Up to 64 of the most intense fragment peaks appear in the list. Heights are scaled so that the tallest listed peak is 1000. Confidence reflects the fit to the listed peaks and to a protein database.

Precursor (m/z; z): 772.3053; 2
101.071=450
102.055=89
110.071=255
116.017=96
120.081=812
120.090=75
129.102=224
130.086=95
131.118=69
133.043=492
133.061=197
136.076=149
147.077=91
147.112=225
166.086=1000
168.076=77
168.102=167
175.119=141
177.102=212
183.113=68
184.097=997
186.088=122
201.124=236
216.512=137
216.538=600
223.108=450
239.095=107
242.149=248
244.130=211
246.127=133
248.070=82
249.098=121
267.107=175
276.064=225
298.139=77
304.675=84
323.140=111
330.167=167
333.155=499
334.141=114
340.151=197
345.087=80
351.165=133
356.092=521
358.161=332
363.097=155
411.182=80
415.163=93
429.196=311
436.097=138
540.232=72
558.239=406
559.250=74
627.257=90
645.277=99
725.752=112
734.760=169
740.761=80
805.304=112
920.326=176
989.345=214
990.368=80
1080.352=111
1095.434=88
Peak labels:
- y(1) +F, 166.09
- y(2) +G, 223.11
- y(3) +Q, 351.17
- b(2) +K(succ)E, 358.16
- b(3) +A, 429.20
- b(4) +E, 558.24
- b(5) +S, 645.28
- b(6) +C(cam), 805.30
- b(7) +D, 920.33
- b(8) +C(cam), 1080.35
- y(3)-H2O, 333.16
- y(3)-NH3, 334.14
- b(2)-H2O, 340.15
- b(3)-H2O, 411.18
- b(4)-H2O, 540.23
- b(5)-H2O, 627.26
- a(1), 201.12
- a(2), 330.17
- internal-SC(cam)D-H2O, 345.09
- internal-SC(cam)D, 363.10
- internal-C(cam)DC(cam), 436.10
- imm(Q), 101.07
- imm(E), 102.06
- imm(F), 120.08
- imm(C(cam)), 133.04
Proposed peptide: K(succ)EAESC(cam)DC(cam)LQGF (90%)
Modified residues: succinylation on K1, carbamidomethylation on C6 and carbamidomethylation on C8
Chemical formula: C62H94N16O26S2
Monoisotopic mass: 1542.5967 Da
Precursor mass error: -0.4 ppm
Backbone bonds with an ion: 10 of 11
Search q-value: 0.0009
Neutral mass: 1542.596 Da
Cleavage: one end was not made by the enzyme

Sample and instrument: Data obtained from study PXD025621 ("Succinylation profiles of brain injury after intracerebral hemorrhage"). Species of origin: Mus musculus. The study asks how lysine succinylation of brain proteins changes after intracerebral hemorrhage in mice. Hemorrhage was induced by collagenase injection into the left striatum, with saline-injected sham controls. Brain tissue was taken 3 days later for label-free quantitative succinylproteomics, with three biological replicates per group. Sample conditions: strain: C57BL/6; material: brain tissue; treatment: sham (saline injection); time: 3 days after surgery; extract: succinyllysine-enriched peptides. The digesting enzyme was trypsin. Peptides were fragmented with HCD and the spectra were recorded on Q Exactive HF.